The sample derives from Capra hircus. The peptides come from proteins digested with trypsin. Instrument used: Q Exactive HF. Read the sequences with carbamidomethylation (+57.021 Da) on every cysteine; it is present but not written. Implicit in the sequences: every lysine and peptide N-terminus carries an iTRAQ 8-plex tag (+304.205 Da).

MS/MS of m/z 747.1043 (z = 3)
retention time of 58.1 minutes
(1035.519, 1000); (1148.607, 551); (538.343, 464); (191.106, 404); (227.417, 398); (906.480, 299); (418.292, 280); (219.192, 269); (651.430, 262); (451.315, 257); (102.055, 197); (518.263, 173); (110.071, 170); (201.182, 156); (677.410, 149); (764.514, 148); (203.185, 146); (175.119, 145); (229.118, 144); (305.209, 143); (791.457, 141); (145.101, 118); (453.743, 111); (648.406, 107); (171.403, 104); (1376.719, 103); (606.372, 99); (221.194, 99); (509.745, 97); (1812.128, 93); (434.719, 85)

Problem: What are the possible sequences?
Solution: LSTANDEIVEVLLSK (99%)

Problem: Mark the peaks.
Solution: 102.055 = Imm-E | 229.118 = VE internal | 305.209 = tag ion | 418.292 = b1 | 451.315 = y1 | 538.343 = y2 | 606.372 = b3 | 651.430 = y3 | 677.410 = b4 | 764.514 = y4 | 791.457 = b5 | 906.480 = b6 | 1035.519 = b7 | 1148.607 = b8 | 1376.719 = b10

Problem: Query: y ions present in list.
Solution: y1, y2, y3 and y4.

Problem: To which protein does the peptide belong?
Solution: Regulator of MON1-CCZ1 (RMC1, A0A452FZ08), residues 550 to 564.

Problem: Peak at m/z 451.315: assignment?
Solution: m/z 451.315 is y1: the last residue (K), charge 1+.